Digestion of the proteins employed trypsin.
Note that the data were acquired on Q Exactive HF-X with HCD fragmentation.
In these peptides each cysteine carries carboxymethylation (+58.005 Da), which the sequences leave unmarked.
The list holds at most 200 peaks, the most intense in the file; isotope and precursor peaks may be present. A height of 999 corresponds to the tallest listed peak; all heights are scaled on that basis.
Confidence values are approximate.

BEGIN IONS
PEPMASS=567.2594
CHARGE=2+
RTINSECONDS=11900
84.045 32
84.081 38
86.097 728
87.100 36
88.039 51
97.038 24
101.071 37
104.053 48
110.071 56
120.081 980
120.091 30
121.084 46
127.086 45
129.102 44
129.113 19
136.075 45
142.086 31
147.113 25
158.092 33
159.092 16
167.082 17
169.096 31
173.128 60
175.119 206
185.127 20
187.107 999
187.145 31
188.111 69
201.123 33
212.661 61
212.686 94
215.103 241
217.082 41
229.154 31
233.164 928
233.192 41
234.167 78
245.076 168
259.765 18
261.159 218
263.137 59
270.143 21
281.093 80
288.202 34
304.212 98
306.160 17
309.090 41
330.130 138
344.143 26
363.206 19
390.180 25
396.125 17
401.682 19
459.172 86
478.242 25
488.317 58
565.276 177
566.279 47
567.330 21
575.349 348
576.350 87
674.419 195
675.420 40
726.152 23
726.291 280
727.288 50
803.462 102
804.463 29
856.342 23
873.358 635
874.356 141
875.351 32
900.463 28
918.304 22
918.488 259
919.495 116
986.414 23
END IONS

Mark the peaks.
y1 = 175.119; y2 = 306.160; y4 = 478.242; y5 = 565.276; y6 = 726.291; y7 = 873.358; b2 = 261.159; y1-NH3 = 158.092; y3-NH3 = 390.180; a2 = 233.164; internal FC-CO = 281.093; internal FC = 309.090; internal FCS = 396.125; imm(L/I) = 86.097; imm(M) = 104.053; imm(F) = 120.081; imm(R) = 129.113; imm(L/I) isotope = 87.100; imm(F) isotope = 121.084; a2 isotope = 234.167; y5 isotope = 566.279; y6 isotope = 727.288; y7 isotope = 874.356

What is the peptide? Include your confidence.
FIFCSATMR [0.99]
Probable co-eluting peptide: DVDEVSSLLR, 2+, precursor 566.80. Ions: b2 = 215.103; y2 = 288.202; b3 = 330.130; b4 = 459.172; y4 = 488.317; y5 = 575.349; y6 = 674.419; y7 = 803.462; y8 = 918.488